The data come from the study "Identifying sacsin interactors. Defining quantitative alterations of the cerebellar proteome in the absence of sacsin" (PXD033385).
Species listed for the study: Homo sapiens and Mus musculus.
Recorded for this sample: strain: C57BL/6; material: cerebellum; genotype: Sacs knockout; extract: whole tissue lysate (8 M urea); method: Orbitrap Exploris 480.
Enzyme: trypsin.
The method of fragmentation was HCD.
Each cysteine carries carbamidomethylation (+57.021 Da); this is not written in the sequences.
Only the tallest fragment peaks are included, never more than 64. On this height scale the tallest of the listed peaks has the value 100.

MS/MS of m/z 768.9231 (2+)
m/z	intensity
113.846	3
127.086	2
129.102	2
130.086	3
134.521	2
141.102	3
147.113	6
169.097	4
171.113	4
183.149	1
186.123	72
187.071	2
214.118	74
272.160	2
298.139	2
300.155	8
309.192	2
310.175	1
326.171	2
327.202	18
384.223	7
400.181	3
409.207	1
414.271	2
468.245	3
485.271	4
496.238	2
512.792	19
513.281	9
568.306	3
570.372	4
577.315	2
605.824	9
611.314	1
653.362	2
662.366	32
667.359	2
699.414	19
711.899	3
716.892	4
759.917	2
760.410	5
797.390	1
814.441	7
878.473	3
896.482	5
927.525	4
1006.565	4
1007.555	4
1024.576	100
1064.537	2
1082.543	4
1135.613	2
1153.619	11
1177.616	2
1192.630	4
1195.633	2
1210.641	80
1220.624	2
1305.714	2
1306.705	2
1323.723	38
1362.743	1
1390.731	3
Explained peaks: 129.102 [y(1)-H2O], 130.086 [y(1)-NH3], 147.113 [y(1)], 171.113 [internal IG], 186.123 [a(2)], 187.071 [internal GE], 214.118 [b(2)], 300.155 [internal IGE], 309.192 [b(3)-H2O], 310.175 [b(3)-NH3], 326.171 [internal PID], 327.202 [b(3)], 384.223 [b(4)], 414.271 [y(4)], 496.238 [b(5)-NH3], 512.792 [y(9)²⁺], 568.306 [y(10)-H2O²⁺], 570.372 [y(5)], 577.315 [y(10)²⁺], 605.824 [y(11)²⁺], 611.314 [internal PIDER], 653.362 [y(12)-H2O²⁺], 662.366 [y(12)²⁺], 699.414 [y(6)], 711.899 [y(13)²⁺], 759.917 [p-H2O²⁺], 760.410 [p-NH3²⁺], 814.441 [y(7)], 927.525 [y(8)], 1006.565 [y(9)-H2O], 1007.555 [y(9)-NH3], 1024.576 [y(9)], 1135.613 [y(10)-H2O], 1153.619 [y(10)], 1192.630 [y(11)-H2O], 1210.641 [y(11)], 1305.714 [y(12)-H2O], 1306.705 [y(12)-NH3], 1323.723 [y(12)], 1362.743 [a(13)], 1390.731 [b(13)]
ID: NVIGEPIDERGPIK (prob. 99%)
Molecular formula: C67H113N19O22
Monoisotopic mass: 1535.8308 Da
Precursor mass error: +0.6 ppm
Explained intensity: 89%
Bonds covered: 11 of 13
Measured neutral mass: 1535.832 Da
Stretches of unproven order: G11-I13